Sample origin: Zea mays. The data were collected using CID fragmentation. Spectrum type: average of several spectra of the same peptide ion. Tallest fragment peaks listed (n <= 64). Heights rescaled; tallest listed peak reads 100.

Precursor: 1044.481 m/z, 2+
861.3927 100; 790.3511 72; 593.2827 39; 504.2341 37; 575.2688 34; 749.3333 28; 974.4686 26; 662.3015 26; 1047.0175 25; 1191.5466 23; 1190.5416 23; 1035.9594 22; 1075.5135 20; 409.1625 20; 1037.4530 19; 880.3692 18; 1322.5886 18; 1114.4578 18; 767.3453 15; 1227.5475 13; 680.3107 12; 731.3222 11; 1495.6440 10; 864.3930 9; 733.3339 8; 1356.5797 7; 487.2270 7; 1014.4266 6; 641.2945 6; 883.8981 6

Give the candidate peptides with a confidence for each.
ASYSIASSMDTIAGDENTVR (0.99)

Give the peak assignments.
mz,ion
733.3339,y6
790.3511,y7 +G
861.3927,y8 +A
974.4686,y9 +I
1075.5135,y10 +T
1190.5416,y11 +D
1495.6440,y14 +SSM
883.8981,y17++ +SIA
409.1625,b4
593.2827,b6 +IA
680.3107,b7 +S
767.3453,b8 +S
1114.4578,b11 +MDT
1227.5475,b12 +I
504.2341,b5-H2O
575.2688,b6-H2O
662.3015,b7-H2O
749.3333,b8-H2O
880.3692,b9-H2O
1035.9594,precursor-NH3++
1191.5466,y11 13C

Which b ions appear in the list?
b4, b6, b7, b8, b11 and b12.

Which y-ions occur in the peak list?
y6, y7, y8, y9, y10, y11, y14 and y17.

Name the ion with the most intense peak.
The m/z 861.3927 peak is y8, meaning the last 8 residues (AGDENTVR), charge 1+.

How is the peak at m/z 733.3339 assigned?
m/z 733.3339 represents y6, namely the last 6 residues (DENTVR), charge 1+.